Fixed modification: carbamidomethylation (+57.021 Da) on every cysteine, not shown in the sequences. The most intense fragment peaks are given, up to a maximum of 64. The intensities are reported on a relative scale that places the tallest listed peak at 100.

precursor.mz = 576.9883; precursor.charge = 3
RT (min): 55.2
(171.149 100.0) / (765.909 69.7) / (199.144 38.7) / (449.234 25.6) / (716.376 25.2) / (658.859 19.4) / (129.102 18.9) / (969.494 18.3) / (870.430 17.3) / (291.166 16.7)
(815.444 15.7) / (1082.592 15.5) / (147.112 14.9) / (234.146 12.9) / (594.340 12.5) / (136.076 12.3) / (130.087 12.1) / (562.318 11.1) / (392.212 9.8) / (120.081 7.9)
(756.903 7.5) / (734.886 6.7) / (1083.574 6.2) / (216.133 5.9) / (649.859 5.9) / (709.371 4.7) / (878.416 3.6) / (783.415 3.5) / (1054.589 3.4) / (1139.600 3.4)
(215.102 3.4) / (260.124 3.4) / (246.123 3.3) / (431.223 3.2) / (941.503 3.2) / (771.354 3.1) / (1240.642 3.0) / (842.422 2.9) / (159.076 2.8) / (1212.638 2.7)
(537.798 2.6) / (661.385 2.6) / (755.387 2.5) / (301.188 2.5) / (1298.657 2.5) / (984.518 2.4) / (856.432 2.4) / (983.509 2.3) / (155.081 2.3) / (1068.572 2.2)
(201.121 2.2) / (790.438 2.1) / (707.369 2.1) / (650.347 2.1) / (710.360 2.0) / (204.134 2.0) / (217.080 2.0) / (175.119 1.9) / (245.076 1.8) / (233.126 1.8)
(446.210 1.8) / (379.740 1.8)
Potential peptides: {"VVVDELRQEVIGTGSK": "firm"}
Modifications: none; Calculated monoisotopic mass: 1727.9418 Da; Precursor mass error: +0.8 ppm; Intensity explained: 75%; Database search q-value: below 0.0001; Source protein: Small ribosomal subunit protein RACK1 (DPMN_025472, A0A9D4LPD0); Neutral mass: 1727.943 Da
Peak labels:
(171.149 100.0) a2 / (765.909 69.7) y14++ / (199.144 38.7) b2 / (449.234 25.6) y5 / (716.376 25.2) y13++ / (658.859 19.4) y12++ / (129.102 18.9) y1-H2O / (969.494 18.3) ? / (870.430 17.3) ? / (291.166 16.7) y3
(815.444 15.7) y15++ / (1082.592 15.5) ? / (147.112 14.9) y1 / (234.146 12.9) y2 / (594.340 12.5) y11++ / (136.076 12.3) ? / (130.087 12.1) y1-NH3 / (562.318 11.1) y6 / (392.212 9.8) y4 / (120.081 7.9) ?
(756.903 7.5) y14-H2O++ / (734.886 6.7) ? / (1083.574 6.2) ? / (216.133 5.9) y2-H2O / (649.859 5.9) y12-H2O++ / (709.371 4.7) ? / (878.416 3.6) ? / (783.415 3.5) b15-NH3++ / (1054.589 3.4) ? / (1139.600 3.4) ?
(215.102 3.4) int. VD / (260.124 3.4) ? / (246.123 3.3) ? / (431.223 3.2) y5-H2O / (941.503 3.2) ? / (771.354 3.1) ? / (1240.642 3.0) ? / (842.422 2.9) ? / (159.076 2.8) int. GT / (1212.638 2.7) ?
(537.798 2.6) y10++ / (661.385 2.6) y7 / (755.387 2.5) ? / (301.188 2.5) ? / (1298.657 2.5) ? / (984.518 2.4) ? / (856.432 2.4) ? / (983.509 2.3) ? / (155.081 2.3) ? / (1068.572 2.2) b9
(201.121 2.2) ? / (790.438 2.1) y8 / (707.369 2.1) y13-H2O++ / (650.347 2.1) y12-NH3++ / (710.360 2.0) ? / (204.134 2.0) ? / (217.080 2.0) int. DE-CO / (175.119 1.9) ? / (245.076 1.8) int. DE / (233.126 1.8) ?
(446.210 1.8) ? / (379.740 1.8) ?

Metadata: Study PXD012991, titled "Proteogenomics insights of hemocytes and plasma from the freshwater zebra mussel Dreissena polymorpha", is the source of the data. Organism of origin: Dreissena polymorpha. Enzyme used for proteolysis: trypsin. Data acquired on Q Exactive.